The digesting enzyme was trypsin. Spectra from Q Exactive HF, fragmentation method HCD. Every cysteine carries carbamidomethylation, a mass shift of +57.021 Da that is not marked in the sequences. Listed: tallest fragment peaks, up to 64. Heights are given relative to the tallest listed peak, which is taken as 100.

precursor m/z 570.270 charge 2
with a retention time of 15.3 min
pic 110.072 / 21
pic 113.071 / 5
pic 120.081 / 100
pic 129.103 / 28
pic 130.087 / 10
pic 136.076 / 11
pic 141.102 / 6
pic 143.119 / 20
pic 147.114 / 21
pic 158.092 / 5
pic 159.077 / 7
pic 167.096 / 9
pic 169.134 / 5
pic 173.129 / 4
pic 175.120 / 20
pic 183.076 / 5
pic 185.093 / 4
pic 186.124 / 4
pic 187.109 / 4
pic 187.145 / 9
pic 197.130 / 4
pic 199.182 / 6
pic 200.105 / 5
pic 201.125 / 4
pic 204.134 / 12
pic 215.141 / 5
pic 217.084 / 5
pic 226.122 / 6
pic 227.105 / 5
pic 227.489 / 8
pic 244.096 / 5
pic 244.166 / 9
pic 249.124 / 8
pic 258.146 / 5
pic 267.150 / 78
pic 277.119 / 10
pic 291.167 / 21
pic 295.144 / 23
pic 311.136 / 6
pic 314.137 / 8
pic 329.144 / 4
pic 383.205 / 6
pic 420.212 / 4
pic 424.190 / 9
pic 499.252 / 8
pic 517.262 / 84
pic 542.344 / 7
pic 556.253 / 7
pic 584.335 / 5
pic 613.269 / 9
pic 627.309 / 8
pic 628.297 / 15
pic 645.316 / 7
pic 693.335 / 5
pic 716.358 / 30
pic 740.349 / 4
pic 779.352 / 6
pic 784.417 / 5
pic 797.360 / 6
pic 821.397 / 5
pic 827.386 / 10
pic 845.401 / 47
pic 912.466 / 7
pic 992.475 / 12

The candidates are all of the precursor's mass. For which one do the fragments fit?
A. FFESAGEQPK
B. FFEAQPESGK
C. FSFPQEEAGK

B, that is, FFEAQPESGK. b and y ion matches: 7 for A, 11 for B and 3 for C.

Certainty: confident
Explained peaks:
immonium F	120.08
y1-H2O	129.10
y1-NH3	130.09
y1	147.11
y2-H2O	186.12
y2-NH3	187.11
internal AQ	200.11
y2	204.13
internal ES	217.08
internal PE	227.11
internal FE-CO	249.12
a2	267.15
internal FE	277.12
y3	291.17
b2	295.14
internal EAQ-H2O	311.14
internal PES	314.14
internal EAQ	329.14
y4	420.21
b3	424.19
y5-H2O	499.25
y5	517.26
y6-H2O	627.31
y6-NH3	628.30
y6	645.32
y7	716.36
y8-H2O	827.39
y8	845.40
y9	992.48